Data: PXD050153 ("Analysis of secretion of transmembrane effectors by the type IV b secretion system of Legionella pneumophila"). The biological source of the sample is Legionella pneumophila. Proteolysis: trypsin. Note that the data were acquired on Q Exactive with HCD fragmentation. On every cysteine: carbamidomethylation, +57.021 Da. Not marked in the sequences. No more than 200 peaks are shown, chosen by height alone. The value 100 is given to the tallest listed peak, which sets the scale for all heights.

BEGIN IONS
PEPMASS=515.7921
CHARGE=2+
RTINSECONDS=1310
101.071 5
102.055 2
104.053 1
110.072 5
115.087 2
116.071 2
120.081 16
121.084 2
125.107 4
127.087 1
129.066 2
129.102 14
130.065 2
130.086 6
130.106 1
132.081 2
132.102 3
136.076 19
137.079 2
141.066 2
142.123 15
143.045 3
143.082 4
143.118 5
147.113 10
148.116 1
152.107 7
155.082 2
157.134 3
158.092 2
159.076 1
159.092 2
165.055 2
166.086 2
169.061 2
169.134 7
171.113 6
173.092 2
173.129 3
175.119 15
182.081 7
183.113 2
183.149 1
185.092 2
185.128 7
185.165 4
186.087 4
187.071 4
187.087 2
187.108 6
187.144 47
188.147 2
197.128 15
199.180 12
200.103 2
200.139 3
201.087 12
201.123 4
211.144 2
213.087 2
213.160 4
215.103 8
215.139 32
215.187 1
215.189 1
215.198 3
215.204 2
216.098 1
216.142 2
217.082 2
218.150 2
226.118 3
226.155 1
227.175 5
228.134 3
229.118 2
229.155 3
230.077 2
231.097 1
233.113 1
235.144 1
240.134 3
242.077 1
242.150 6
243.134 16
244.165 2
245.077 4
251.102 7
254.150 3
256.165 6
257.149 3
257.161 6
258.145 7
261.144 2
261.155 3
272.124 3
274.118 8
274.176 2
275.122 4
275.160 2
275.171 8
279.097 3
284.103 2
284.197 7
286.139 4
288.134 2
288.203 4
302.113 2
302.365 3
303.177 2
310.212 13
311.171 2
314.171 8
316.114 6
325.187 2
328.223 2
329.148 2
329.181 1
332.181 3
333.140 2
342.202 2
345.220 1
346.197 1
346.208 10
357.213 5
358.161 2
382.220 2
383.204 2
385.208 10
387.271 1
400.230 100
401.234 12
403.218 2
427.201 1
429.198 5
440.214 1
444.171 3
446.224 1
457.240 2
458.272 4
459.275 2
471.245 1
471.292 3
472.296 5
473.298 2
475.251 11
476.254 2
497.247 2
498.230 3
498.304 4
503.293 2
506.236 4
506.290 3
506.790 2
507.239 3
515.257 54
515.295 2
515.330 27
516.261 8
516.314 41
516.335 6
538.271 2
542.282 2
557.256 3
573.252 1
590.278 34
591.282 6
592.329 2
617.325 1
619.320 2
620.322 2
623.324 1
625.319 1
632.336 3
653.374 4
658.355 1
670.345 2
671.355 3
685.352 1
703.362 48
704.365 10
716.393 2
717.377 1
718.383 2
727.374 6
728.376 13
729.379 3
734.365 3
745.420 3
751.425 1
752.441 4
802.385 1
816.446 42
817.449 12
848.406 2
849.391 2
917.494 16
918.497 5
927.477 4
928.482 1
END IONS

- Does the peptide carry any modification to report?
  Nope.

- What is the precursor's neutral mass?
  1029.570 Da, found by subtracting 1.00728 from the m/z and multiplying the difference by 2.

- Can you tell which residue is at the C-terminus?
  K = lysine.

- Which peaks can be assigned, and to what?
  {"147.113": "y1", "275.171": "y2", "346.208": "y3", "475.251": "y4", "590.278": "y5", "703.362": "y6", "816.446": "y7", "917.494": "y8", "215.139": "b2", "328.223": "b3", "129.102": "y1-H2O", "130.086": "y1-NH3", "257.161": "y2-H2O", "258.145": "y2-NH3", "329.181": "y3-NH3", "457.240": "y4-H2O", "573.252": "y5-NH3", "685.352": "y6-H2O", "197.128": "b2-H2O", "310.212": "b3-H2O", "187.144": "a2", "316.114": "int DEA", "329.148": "int EAQ", "342.202": "int IID", "358.161": "int IDE", "429.198": "int IDEA", "444.171": "int DEAQ", "471.245": "int IIDE", "101.071": "imm Q", "102.055": "imm E", "130.106": "y1-H2O M+1", "148.116": "y1 M+1", "188.147": "a2 M+1", "476.254": "y4 M+1", "591.282": "y5 M+1", "704.365": "y6 M+1", "817.449": "y7 M+1", "918.497": "y8 M+1"}

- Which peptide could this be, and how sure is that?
  LTIIDEAQK, 99%

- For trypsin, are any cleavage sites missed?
  No missed cleavages.

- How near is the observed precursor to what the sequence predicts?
  theoretical_mz=515.7926; error=-0.9 ppm.